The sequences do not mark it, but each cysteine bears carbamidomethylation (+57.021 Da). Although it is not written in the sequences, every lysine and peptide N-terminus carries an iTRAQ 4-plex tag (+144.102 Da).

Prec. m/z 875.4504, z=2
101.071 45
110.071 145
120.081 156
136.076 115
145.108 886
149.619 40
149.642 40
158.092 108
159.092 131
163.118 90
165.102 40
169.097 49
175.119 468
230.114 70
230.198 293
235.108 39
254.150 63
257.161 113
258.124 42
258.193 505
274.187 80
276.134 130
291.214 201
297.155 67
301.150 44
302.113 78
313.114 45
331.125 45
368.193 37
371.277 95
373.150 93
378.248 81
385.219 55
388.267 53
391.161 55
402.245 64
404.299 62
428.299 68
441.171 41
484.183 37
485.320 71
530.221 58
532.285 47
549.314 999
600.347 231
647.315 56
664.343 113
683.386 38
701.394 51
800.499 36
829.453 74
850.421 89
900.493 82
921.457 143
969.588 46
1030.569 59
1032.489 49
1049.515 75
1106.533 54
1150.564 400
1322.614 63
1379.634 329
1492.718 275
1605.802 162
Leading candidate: IIGGDTQAWDFQVR (prob. 99%)
Modifications: only the fixed ones
Formula: C76[13C]3H120N21[15N]O23
Protein: RIB43A-like with coiled-coils protein 2 (Ribc2, Q9D4Q1)
Measured neutral mass: 1748.886 Da
Residues the ladder does not order: none
Annotation: 101.071 imm(Q); 120.081 imm(F); 145.108 cleaved tag; 158.092 y1-NH3; 159.092 imm(W); 175.119 y1; 230.114 TQ internal; 230.198 a1; 257.161 y2-NH3; 258.124 AW internal; 258.193 b1; 274.187 y2; 276.134 FQ internal; 301.150 TQA internal; 302.113 WD internal; 331.125 GGDT internal; 371.277 b2; 373.150 AWD internal; 385.219 y3-NH3; 391.161 DFQ internal; 402.245 y3; 428.299 b3; 485.320 b4; 532.285 y4-NH3; 549.314 y4; 600.347 b5; 647.315 y5-NH3; 664.343 y5; 683.386 b6-H2O; 701.394 b6; 829.453 b7; 850.421 y6; 900.493 b8; 921.457 y7; 1032.489 y8-NH3; 1049.515 y8; 1150.564 y9; 1322.614 y11; 1379.634 y12; 1492.718 y13

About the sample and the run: organism=Mus musculus. Sample conditions: material: sperm; itraq mix: Cmtm4 knockout and wild type. Proteins were proteolysed with trypsin. The instrument in this experiment was Q Exactive.